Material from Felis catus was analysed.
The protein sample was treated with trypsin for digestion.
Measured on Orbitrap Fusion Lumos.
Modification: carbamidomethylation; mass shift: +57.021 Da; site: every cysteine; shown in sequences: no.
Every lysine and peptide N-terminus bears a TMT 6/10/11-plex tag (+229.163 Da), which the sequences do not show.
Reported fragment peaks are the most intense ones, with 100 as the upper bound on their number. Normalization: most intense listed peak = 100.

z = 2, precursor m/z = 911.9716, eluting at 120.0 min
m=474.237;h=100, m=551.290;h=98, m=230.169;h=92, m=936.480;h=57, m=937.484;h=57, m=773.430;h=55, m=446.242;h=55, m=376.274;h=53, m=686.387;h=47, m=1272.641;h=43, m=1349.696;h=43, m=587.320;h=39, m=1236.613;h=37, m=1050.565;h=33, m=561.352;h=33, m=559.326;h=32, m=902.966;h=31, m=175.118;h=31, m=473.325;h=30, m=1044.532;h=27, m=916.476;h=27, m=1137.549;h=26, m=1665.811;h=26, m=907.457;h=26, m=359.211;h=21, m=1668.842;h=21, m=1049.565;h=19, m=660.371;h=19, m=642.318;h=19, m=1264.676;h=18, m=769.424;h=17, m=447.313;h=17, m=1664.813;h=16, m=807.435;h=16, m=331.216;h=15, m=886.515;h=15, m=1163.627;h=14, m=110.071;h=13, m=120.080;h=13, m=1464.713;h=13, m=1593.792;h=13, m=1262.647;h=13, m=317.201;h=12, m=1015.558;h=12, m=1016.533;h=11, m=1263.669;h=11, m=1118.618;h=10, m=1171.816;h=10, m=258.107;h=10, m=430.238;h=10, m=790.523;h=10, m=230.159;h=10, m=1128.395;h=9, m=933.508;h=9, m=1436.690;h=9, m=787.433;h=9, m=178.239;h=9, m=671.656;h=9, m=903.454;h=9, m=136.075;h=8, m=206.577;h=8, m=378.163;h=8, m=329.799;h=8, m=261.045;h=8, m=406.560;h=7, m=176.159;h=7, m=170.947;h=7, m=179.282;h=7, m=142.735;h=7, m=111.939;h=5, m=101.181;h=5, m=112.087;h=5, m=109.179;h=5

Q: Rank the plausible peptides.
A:
  EDIVTEQIDFSAAR, secure

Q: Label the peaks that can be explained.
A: 474.237: b(2), 551.290: y(5), 230.169: intact tag, 446.242: a(2), 686.387: b(4), 1272.641: b(9), 1349.696: y(12), 587.320: b(3), 1236.613: y(11), 559.326: a(3), 902.966: precursor-H2O++, 175.118: y(1), 1044.532: b(7), 916.476: b(6), 1137.549: y(10), 907.457: y(8), 359.211: b(1), 769.424: b(5)-H2O, 331.216: a(1), 120.080: F immonium, 1464.713: y(13), 1016.533: a(7), 258.107: internal EQ, 787.433: b(5), 903.454: precursor-NH3++, 112.087: R-NH3 immonium